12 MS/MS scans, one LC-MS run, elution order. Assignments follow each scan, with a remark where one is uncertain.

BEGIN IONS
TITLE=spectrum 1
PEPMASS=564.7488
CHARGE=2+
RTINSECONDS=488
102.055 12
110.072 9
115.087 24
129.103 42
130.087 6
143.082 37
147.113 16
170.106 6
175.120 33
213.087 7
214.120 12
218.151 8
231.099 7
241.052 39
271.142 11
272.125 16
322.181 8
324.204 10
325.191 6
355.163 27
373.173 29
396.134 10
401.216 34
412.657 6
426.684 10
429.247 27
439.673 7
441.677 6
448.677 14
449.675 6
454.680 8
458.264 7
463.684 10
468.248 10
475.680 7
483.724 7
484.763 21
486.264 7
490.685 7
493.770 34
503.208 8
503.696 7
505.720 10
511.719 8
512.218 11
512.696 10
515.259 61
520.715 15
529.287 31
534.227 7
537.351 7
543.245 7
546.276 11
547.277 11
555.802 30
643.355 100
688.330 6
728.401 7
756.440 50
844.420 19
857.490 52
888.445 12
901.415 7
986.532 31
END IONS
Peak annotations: nothing assigned
Suggested sequence: none found
Some peaks fit a peptide that may have been co-isolated: AAETIKNPER (2+), giving b2 143.082, y1 175.120, b3 272.125, b4 373.173, y3 401.216, y4 515.259, y5 643.355, y6 756.440, y7 857.490, y8 986.532

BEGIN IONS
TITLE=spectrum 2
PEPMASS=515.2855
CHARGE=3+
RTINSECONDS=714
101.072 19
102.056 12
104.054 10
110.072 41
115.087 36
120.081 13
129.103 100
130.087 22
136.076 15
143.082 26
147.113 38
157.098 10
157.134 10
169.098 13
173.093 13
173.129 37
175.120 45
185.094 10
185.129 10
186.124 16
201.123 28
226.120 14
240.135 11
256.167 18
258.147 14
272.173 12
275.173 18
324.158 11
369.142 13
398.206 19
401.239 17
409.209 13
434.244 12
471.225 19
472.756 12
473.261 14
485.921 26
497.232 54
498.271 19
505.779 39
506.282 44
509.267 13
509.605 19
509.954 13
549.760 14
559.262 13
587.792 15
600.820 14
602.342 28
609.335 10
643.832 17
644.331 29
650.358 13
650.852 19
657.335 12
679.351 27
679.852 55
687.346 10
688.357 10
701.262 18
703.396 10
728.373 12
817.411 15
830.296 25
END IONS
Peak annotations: nothing assigned
Suggested sequence: unidentified

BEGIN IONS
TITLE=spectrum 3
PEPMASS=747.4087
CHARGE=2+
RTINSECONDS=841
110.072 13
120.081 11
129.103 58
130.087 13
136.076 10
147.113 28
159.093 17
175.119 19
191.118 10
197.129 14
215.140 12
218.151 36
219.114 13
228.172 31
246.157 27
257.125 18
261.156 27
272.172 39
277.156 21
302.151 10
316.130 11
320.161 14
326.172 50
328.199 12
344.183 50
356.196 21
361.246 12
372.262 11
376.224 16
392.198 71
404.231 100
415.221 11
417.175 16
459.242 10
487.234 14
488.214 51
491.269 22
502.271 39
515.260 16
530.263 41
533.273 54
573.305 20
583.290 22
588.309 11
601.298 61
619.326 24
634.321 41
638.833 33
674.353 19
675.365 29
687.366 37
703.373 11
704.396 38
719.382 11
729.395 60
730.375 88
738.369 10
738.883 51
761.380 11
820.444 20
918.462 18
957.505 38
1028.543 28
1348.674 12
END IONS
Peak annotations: nothing assigned
Suggested sequence: no reliable match

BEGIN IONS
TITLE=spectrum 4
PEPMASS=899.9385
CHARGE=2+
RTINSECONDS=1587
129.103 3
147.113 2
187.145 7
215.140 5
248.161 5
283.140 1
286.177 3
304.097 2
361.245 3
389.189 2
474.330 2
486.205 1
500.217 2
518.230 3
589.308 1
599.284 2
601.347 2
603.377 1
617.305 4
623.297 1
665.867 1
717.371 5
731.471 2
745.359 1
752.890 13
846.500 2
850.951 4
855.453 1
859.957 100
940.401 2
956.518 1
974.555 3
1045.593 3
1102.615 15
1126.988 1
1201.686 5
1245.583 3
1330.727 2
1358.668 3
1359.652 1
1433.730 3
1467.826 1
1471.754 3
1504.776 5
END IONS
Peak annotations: nothing assigned
Suggested sequence: none found

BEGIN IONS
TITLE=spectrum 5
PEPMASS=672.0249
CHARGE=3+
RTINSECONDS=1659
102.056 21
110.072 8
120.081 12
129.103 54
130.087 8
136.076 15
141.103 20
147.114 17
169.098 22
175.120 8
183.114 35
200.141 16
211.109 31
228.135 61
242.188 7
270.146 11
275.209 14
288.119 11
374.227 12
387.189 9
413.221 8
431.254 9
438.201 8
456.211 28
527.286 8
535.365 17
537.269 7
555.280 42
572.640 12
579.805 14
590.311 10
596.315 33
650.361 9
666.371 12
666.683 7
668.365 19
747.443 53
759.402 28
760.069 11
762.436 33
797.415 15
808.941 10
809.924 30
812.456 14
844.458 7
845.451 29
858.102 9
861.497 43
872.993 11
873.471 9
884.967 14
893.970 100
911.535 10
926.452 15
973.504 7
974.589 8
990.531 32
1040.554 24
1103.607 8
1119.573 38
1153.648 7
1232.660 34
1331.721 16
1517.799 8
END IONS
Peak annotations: nothing assigned
Suggested sequence: no peptide assigned
Some peaks fit a peptide that may have been co-isolated: GVIKVGEEVEIVGIKDTTK (3+), giving y1 147.114, y7 762.436, b8 812.456, y9 974.589, b11 1153.648, y14 1517.799

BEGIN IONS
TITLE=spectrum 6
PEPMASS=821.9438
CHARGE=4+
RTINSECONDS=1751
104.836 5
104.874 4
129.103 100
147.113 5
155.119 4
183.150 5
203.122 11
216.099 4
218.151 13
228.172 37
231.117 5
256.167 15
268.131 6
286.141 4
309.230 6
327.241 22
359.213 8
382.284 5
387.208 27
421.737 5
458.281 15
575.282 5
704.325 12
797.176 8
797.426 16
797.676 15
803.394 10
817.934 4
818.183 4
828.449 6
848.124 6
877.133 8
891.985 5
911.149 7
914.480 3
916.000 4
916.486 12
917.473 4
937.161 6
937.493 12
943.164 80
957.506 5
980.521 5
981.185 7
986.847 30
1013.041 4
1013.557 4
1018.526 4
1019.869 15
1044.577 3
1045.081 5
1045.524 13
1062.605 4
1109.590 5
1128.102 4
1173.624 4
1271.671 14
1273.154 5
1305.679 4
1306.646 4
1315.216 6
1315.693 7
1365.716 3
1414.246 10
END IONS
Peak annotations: nothing assigned
Suggested sequence: unidentified

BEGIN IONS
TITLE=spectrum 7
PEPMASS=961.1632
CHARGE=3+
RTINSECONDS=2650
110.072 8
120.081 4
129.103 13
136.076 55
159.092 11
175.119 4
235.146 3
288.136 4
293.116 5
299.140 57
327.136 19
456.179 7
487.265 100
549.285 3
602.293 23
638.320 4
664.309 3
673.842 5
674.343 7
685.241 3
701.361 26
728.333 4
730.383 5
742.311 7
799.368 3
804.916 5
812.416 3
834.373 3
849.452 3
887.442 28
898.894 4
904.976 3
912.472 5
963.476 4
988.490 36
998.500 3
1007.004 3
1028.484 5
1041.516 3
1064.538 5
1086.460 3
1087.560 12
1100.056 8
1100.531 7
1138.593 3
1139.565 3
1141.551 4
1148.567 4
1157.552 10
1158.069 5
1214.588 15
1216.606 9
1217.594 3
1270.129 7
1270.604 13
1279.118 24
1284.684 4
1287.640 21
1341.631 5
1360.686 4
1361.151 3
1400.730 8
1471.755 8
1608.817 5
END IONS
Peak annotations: nothing assigned
Suggested sequence: unassigned
Some peaks fit a peptide that may have been co-isolated: YYENDADQYLHAIAEVTWVDPSAGR (3+), giving y1 175.119, b2 327.136, b3 456.179, y5 487.265, y6 602.293, b5 685.241, y7 701.361, y8 887.442, y9 988.490, y10 1087.560, y12 1287.640, y14 1471.755, y15 1608.817

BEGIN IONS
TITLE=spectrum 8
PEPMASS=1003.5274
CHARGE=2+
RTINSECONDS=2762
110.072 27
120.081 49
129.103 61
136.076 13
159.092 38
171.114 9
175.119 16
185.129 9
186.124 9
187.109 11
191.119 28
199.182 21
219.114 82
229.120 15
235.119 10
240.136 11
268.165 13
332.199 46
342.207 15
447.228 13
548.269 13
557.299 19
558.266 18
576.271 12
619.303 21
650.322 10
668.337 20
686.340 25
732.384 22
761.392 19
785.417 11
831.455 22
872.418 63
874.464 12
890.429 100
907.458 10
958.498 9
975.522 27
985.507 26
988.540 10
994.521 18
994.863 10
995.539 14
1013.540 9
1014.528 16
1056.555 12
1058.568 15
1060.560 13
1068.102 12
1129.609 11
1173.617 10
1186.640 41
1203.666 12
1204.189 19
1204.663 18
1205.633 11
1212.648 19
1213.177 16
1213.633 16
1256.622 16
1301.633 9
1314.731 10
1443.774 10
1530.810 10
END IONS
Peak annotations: nothing assigned
Suggested sequence: none found

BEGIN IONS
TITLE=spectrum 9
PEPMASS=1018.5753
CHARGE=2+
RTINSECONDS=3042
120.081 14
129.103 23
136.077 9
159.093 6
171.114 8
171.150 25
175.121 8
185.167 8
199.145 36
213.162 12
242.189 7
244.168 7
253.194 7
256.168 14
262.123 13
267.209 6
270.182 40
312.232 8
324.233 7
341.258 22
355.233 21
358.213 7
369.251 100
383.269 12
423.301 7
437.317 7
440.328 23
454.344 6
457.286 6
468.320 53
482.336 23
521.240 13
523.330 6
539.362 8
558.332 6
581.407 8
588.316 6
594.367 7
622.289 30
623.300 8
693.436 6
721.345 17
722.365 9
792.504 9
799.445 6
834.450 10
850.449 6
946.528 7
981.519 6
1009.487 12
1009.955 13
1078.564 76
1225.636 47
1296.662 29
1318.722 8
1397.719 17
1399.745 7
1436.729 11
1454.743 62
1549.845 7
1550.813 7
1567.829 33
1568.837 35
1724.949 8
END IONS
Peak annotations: nothing assigned
Suggested sequence: none found

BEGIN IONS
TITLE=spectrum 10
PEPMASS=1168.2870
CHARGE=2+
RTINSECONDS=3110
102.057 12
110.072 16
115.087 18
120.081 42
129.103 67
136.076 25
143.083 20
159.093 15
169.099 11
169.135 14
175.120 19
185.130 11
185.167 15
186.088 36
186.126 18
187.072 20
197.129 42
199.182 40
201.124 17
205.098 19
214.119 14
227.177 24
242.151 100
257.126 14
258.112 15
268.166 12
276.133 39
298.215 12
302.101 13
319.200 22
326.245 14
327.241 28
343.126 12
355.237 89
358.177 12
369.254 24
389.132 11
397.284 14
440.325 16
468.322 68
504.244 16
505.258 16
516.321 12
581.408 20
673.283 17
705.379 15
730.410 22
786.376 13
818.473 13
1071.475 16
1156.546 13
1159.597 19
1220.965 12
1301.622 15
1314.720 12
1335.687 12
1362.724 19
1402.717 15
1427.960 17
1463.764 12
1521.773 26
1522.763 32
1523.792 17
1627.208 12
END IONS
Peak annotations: nothing assigned
Suggested sequence: unassigned

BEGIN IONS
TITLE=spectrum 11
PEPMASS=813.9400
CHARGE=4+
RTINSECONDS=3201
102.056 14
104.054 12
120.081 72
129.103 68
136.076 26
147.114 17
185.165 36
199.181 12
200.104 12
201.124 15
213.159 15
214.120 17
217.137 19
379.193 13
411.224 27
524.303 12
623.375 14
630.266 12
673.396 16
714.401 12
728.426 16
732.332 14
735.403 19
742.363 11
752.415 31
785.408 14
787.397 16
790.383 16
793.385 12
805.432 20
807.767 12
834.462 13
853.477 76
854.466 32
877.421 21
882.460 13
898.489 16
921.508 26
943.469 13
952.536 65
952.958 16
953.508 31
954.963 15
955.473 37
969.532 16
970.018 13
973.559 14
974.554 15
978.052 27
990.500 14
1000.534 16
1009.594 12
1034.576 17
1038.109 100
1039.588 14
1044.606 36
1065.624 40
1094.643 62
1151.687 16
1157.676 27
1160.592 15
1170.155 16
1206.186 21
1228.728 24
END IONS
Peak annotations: nothing assigned
Suggested sequence: none found

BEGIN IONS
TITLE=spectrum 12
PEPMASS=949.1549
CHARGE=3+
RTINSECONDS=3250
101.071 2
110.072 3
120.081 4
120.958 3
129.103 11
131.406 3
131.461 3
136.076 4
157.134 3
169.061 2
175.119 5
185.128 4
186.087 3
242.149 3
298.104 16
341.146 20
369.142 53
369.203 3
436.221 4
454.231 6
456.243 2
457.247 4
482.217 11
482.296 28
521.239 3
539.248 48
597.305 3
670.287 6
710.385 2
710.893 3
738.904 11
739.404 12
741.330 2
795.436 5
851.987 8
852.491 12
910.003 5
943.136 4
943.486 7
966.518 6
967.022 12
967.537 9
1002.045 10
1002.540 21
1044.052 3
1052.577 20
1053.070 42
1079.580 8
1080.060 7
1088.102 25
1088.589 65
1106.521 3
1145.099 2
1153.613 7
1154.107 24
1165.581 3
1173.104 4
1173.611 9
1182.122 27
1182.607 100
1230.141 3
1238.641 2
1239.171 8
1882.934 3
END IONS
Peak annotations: nothing assigned
Suggested sequence: no confident match

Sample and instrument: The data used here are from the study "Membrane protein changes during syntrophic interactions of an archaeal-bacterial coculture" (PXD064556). The study covers Nitratidesulfovibrio vulgaris str. Hildenborough and Methanococcus maripaludis S2. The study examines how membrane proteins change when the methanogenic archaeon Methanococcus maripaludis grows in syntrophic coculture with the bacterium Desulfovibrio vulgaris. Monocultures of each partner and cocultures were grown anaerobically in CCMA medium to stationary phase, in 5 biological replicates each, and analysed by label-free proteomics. Conditions of this sample: material: whole cells; medium: CCMA medium, anaerobic, 37 °C; time: stationary phase. Protease: trypsin. Instrument: Orbitrap Exploris 480, HCD.